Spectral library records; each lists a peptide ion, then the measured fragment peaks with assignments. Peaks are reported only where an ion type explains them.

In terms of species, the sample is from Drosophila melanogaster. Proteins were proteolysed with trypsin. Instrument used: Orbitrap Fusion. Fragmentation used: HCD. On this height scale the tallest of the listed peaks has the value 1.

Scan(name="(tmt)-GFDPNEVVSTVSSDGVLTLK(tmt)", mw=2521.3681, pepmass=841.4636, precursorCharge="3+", msms=[(171.08, 0.044, "int. ST-H2O"), (173.13, 0.041, "int. TV-CO"), (175.07, 0.032, "int. SS"), (187.11, 0.069, "int. VS"), (189.09, 0.027, "int. ST"), (201.12, 0.045, "int. TV"), (212.10, 0.112, "int. PN"), (215.14, 0.030, "int. LT"), (229.12, 0.031, "int. EV"), (230.17, 0.239, "cleaved tag"), (244.09, 0.026, "int. NE"), (260.09, 0.045, "int. SDG"), (270.14, 0.088, "int. VST-H2O"), (272.12, 0.032, "int. DGV"), (288.15, 0.030, "int. VST"), (341.14, 0.111, "int. PNE"), (347.12, 0.049, "int. SSDG"), (376.27, 0.593, "y1"), (434.26, 0.065, "b2"), (489.36, 0.430, "y2"), (549.29, 0.949, "b3"), (590.41, 0.543, "y3"), (646.34, 0.116, "b4"), (685.48, 0.033, "y4-H2O"), (703.49, 0.569, "y4"), (760.38, 0.386, "b5"), (802.56, 0.068, "y5"), (859.58, 0.177, "y6"), (861.43, 0.104, "a6"), (889.42, 1.000, "b6"), (960.50, 0.088, "a7"), (971.47, 0.027, "b7-NH3"), (974.61, 0.076, "y7"), (988.49, 0.527, "b7"), (1059.56, 0.026, "a8"), (1061.64, 0.074, "y8"), (1087.56, 0.200, "b8"), (1130.66, 0.026, "y9-H2O"), (1148.67, 0.201, "y9"), (1156.58, 0.054, "b9-H2O"), (1174.59, 0.055, "b9"), (1257.63, 0.097, "b10-H2O"), (1275.64, 0.031, "b10")])
Chance of being right: 99%

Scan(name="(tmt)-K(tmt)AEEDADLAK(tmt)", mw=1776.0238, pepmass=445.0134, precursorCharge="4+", msms=[(224.16, 0.025, "y2++"), (230.17, 0.382, "cleaved tag"), (294.22, 0.034, "b1++"), (329.74, 0.036, "b2++"), (376.28, 0.866, "y1"), (394.26, 0.150, "b3++"), (447.31, 0.607, "y2"), (458.78, 0.127, "b4++"), (507.29, 0.036, "b5-H2O++"), (516.29, 0.994, "b5++"), (551.81, 0.138, "b6++"), (560.40, 0.061, "y3"), (600.32, 0.029, "b7-H2O++"), (609.32, 1.000, "b7++")])
Chance of being right: 99%

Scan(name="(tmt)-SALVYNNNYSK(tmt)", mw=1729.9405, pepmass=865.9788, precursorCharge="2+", msms=[(230.17, 1.000, "cleaved tag"), (317.20, 0.408, "b1"), (388.24, 0.491, "b2"), (463.31, 0.332, "y2"), (473.33, 0.233, "a3"), (501.32, 0.769, "b3"), (600.39, 0.632, "b4"), (626.37, 0.203, "y3"), (740.41, 0.255, "y4"), (854.45, 0.181, "y5"), (857.46, 0.184, "precursor-NH3++"), (877.50, 0.182, "b6"), (968.50, 0.220, "y6"), (1114.53, 0.150, "y7-NH3"), (1131.56, 0.290, "y7")])
Chance of being right: 99%

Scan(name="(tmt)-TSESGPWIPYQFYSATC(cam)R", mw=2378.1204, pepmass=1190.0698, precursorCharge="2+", msms=[(120.08, 0.033, "imm(F)"), (136.08, 0.039, "imm(Y)"), (175.12, 0.174, "y1"), (230.17, 0.300, "cleaved tag"), (233.13, 0.061, "int. PY-CO"), (261.12, 0.068, "int. PY"), (284.14, 0.047, "int. PW"), (303.22, 0.130, "a1"), (318.12, 0.049, "y2-NH3"), (331.22, 0.177, "b1"), (341.16, 0.035, "int. GPW"), (389.18, 0.198, "int. PYQ"), (390.26, 0.045, "a2"), (418.25, 0.108, "b2"), (419.17, 0.035, "y3-NH3"), (436.20, 0.043, "y3"), (507.23, 0.056, "y4"), (519.30, 0.129, "a3"), (536.25, 0.100, "int. PYQF"), (547.29, 0.279, "b3"), (594.27, 0.087, "y5"), (606.33, 0.081, "a4"), (634.32, 0.211, "b4"), (663.35, 0.058, "a5"), (673.34, 0.033, "b5-H2O"), (691.34, 0.313, "b5"), (699.31, 0.047, "int. PYQFY"), (740.30, 0.032, "y6-NH3"), (757.33, 0.070, "y6"), (788.40, 0.081, "b6"), (904.40, 0.071, "y7"), (946.48, 0.497, "a7"), (956.47, 0.040, "b7-H2O"), (974.48, 0.501, "b7"), (1032.46, 0.070, "y8"), (1059.57, 0.187, "a8"), (1069.55, 0.033, "b8-H2O"), (1087.56, 0.441, "b8"), (1195.52, 0.060, "y9"), (1274.56, 0.039, "y10-H2O"), (1275.55, 0.083, "y10-NH3"), (1292.57, 1.000, "y10"), (1405.66, 0.117, "y11"), (1591.74, 0.043, "y12"), (1688.79, 0.149, "y13"), (1745.81, 0.130, "y14"), (1832.84, 0.119, "y15"), (1961.88, 0.038, "y16"), (2048.91, 0.083, "y17")])
Chance of being right: 99%